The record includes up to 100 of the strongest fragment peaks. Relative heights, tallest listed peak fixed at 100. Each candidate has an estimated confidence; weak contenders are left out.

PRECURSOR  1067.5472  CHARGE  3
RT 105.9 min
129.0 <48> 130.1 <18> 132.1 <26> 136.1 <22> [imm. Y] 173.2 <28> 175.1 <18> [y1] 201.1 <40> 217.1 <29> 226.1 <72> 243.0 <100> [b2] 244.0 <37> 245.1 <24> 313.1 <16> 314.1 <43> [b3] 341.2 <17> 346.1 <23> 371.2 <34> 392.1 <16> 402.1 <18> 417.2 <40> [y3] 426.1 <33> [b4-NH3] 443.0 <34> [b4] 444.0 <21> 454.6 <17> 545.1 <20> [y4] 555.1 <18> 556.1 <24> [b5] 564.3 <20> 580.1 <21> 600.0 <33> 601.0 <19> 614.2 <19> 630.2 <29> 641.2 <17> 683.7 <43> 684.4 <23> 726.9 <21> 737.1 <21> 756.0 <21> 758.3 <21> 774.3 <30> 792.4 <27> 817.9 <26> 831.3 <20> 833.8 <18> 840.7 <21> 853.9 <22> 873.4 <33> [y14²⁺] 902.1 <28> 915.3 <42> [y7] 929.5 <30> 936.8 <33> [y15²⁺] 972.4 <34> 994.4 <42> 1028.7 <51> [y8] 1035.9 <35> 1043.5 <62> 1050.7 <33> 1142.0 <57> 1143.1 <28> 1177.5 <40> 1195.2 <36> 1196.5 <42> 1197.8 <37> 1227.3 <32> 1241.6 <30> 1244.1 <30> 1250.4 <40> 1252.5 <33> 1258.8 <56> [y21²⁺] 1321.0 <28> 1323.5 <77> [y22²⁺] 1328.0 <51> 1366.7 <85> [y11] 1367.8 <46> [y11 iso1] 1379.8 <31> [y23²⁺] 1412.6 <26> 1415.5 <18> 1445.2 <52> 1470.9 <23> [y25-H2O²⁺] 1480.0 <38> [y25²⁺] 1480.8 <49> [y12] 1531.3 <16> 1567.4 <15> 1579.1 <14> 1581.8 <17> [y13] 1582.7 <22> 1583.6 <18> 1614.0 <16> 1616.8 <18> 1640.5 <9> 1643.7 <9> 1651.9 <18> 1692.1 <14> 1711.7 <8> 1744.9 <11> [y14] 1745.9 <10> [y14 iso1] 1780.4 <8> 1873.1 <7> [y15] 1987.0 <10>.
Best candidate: NQAEIEQEMAALQYTNPQLLEQLKIER
How sure: 0.99
Mods: none | Elemental formula: C138H226N38O47S | Calculated mass: 3199.6183 Da | Explained intensity: 32% | Neutral mass: 3199.620 Da

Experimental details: The sample analysed here came from Xenopus laevis. Sample details: material: egg extract; extract: biotinylated H3.3 N-terminal tail peptide pull-down, streptavidin beads. The protease here was trypsin. Instrument and fragmentation method: Orbitrap Fusion, HCD. Expect fragment mass errors of up to 0.5 m/z.